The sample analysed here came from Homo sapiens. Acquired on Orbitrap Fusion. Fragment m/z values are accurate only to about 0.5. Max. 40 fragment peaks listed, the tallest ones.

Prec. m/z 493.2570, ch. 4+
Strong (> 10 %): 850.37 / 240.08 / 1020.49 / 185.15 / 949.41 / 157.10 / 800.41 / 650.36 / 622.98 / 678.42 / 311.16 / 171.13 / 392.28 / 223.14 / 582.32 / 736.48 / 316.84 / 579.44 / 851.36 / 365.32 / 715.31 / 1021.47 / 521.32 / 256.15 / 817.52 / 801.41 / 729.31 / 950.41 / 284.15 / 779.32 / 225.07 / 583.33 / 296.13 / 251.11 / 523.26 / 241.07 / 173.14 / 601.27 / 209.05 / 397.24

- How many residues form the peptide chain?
  Peptide length = 18 residues.

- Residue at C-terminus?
  Lysine (K)

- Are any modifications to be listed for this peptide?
  Yes, it carries a heavy SILAC label on R17 and a heavy SILAC label on K18.

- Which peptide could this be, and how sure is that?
  GIEQAVQSHAVAEEEAR[Label:13C(6)15N(4)]K[Label:13C(6)15N(2)]
P(correct): 99%

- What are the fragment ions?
  b2 171.13, y3 392.28, y4 521.32, y10(2+) 579.44, y11(2+) 622.98, y5 650.36, y13(2+) 736.48, y6 779.32, y7 850.37, y7 iso1 851.36, y8 949.41, y9 1020.49

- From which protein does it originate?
  MICOS complex subunit MIC60 (IMMT, Q16891), residues 548 to 565.